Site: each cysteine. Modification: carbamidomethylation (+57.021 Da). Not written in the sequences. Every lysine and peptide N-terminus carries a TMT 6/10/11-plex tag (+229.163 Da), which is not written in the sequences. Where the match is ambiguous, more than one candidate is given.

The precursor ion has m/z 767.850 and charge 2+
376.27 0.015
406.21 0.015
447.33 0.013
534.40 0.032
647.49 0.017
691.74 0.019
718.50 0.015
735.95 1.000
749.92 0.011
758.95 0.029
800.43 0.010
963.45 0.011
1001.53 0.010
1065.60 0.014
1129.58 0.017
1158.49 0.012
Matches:
#1 M[+15.9949]YMESLEACR | 85%
#2 anything else | 15%
Modified residues: oxidation on M1; Formula: C60[13C]4H104N15[15N]O21S3; Cleavages seen: 1 of 9; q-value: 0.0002; Protein's organism: Homo sapiens; Precursor neutral mass: 1533.685 Da
Identified fragments: p-H2O^2 = 758.95 | b7 = 1129.58 | y3 = 406.21

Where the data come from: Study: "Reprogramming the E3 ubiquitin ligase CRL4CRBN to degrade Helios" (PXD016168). The sample under study is from Homo sapiens. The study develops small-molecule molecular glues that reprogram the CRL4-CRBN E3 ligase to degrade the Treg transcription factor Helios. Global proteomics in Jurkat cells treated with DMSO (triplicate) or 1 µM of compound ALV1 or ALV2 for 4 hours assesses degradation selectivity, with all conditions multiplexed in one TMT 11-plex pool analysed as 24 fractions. Sample conditions: run type: fraction series; strain: Jurkat; material: cells; health: T-cell acute lymphoblastic leukemia cell line; time: 4 hours; tmt channels: vehicle (DMSO) x3, ALV1 1 µM, ALV2 1 µM; fraction: 16. The proteins were cleaved with trypsin. Fragmentation was carried out by CID, with Orbitrap Fusion Lumos as the instrument. Fragment tolerance: 0.5 m/z.